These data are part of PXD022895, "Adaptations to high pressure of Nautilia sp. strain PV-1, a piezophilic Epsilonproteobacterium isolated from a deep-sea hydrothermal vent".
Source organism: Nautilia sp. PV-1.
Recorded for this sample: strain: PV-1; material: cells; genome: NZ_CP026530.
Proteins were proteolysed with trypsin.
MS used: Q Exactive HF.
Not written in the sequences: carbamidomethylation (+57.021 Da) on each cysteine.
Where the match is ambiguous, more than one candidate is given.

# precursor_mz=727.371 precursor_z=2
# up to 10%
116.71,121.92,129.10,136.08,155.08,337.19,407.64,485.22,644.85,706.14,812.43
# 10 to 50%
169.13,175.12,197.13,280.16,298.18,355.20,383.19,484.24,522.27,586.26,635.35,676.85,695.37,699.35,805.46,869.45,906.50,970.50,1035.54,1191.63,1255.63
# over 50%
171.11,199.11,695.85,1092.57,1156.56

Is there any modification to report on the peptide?
Modified: yes (oxidation on M12).

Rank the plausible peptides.
1. TPVGETGIITYM[+15.9949]R [secure, 99%]

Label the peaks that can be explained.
{"175.12": "y1", "485.22": "y3", "586.26": "y4", "699.35": "y5", "812.43": "y6", "869.45": "y7", "970.50": "y8", "1156.56": "y10", "1255.63": "y11", "676.85": "y12++", "199.11": "b2", "298.18": "b3", "355.20": "b4", "484.24": "b5", "522.27": "y4-CH4SO", "635.35": "y5-CH4SO", "805.46": "y7-CH4SO", "906.50": "y8-CH4SO", "1035.54": "y9-CH4SO", "1092.57": "y10-CH4SO", "1191.63": "y11-CH4SO", "644.85": "y12-CH4SO++", "280.16": "b3-H2O", "337.19": "b4-H2O", "171.11": "a2", "695.37": "precursor-CH4SO++", "169.13": "PV-CO internal", "197.13": "PV internal", "383.19": "PVGE internal", "136.08": "Imm-Y"}